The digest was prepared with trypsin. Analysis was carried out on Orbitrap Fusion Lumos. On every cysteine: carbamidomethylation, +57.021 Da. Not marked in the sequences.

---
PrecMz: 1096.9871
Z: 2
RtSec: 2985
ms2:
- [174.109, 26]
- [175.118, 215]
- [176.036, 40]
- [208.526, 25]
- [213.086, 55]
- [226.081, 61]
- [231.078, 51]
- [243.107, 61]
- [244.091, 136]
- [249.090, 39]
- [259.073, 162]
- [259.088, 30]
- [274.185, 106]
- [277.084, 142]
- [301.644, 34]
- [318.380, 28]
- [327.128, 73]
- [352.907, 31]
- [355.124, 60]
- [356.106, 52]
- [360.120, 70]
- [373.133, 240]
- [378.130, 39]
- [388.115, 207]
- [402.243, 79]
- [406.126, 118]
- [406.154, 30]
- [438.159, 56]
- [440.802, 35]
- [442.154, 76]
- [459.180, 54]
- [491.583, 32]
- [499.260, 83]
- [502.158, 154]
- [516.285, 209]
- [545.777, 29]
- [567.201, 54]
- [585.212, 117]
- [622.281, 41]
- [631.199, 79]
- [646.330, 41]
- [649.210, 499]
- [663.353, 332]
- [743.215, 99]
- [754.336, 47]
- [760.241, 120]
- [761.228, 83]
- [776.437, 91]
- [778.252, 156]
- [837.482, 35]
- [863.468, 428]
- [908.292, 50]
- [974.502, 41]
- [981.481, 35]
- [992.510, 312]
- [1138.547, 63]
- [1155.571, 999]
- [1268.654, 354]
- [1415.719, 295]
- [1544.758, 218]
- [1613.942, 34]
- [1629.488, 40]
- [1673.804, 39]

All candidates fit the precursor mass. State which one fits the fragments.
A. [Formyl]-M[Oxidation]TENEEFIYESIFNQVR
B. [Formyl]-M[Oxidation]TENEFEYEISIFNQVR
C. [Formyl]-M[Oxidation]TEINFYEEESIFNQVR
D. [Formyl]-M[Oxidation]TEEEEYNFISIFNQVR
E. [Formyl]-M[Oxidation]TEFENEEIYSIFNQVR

A = [Formyl]-M[Oxidation]TENEEFIYESIFNQVR.

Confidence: 85%
Competing matches: M[Oxidation]T[Formyl]ENEEFIYESIFNQVR - 5%
Fragment ions (best match):
y1 175.12
b1 176.04
b2-64 213.09
internal EN-18 226.08
internal NQ 243.11
internal EN 244.09
a2 249.09
b2-18 259.07
y2 274.19
b2 277.08
internal ENE-18 355.12
internal ENE 373.13
a3 378.13
b3-18 388.12
y3 402.24
b3 406.13
y4-17 499.26
b4-18 502.16
y4 516.29
b5-64 585.21
b5-18 631.20
y5-17 646.33
b5 649.21
y5 663.35
b6-18 760.24
b6-17 761.23
y6 776.44
b6 778.25
y7 863.47
b7-17 908.29
y8-18 974.50
y8 992.51
y9-17 1138.55
y9 1155.57
y10 1268.65
y11 1415.72
y12 1544.76
y13 1673.80